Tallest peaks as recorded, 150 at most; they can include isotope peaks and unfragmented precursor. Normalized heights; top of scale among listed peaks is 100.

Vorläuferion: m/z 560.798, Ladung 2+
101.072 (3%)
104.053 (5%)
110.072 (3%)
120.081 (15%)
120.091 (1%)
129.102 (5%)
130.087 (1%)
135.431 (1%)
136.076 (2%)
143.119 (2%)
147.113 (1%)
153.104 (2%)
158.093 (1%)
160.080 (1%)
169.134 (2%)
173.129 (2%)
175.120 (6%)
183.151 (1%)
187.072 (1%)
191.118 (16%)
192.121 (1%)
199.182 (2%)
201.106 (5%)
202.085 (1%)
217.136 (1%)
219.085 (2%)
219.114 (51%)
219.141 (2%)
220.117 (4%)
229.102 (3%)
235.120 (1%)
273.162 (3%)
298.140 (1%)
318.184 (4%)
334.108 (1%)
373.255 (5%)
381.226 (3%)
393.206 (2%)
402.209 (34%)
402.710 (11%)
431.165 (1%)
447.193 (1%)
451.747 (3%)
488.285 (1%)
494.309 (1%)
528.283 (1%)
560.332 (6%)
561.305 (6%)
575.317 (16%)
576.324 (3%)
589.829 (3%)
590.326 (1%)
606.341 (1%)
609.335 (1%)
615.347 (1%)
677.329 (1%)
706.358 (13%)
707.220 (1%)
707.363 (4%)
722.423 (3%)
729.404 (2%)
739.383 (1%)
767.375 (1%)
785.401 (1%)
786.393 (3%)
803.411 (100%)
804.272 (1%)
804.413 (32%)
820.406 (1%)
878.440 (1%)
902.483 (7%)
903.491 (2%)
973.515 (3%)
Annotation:
175.120 y1 +R
373.255 y3 +VV
488.285 y4 +D
575.317 y5 +S
706.358 y6 +M
803.411 y7 +P
402.209 y7^2
902.483 y8 +V
451.747 y8^2
973.515 y9 +A
219.114 b2 +FA
318.184 b3 +V
158.093 y1-17
785.401 y7-18
393.206 y7-18^2
201.106 b2-18
191.118 a2
229.102 internal PM
334.108 internal MSD
104.053 imm. M
120.081 imm. F
192.121 a2+i
220.117 b2+i
402.710 y7^2+i
576.324 y5+i
707.363 y6+i
804.413 y7+i
903.491 y8+i
Ranked matches:
- FAVPMSDVVR - secure
Modifications: none; Formula: C50H81N13O14S; Calculated mass: 1119.5747 Da; Explained intensity: 80%; Bonds covered: 8 of 9; Source protein: Phenylacetate-coenzyme A ligase (SAMN02745219_02953, A0A1M6KRF4); Position in protein: 77-86; Termini: one end was not made by the enzyme; Order not fixed by the main ion series: none

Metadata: The analysed material came from Desulfofundulus sp. TPOSR. Sample details: strain: TPOSR (DSM 110707); genome: GCF_011393055.1; material: cells; treatment: lactate (20 mM) as electron donor; time: mid-exponential phase. Protein cleavage by trypsin. MS instrument: Orbitrap Exploris 480 | fragmentation: HCD.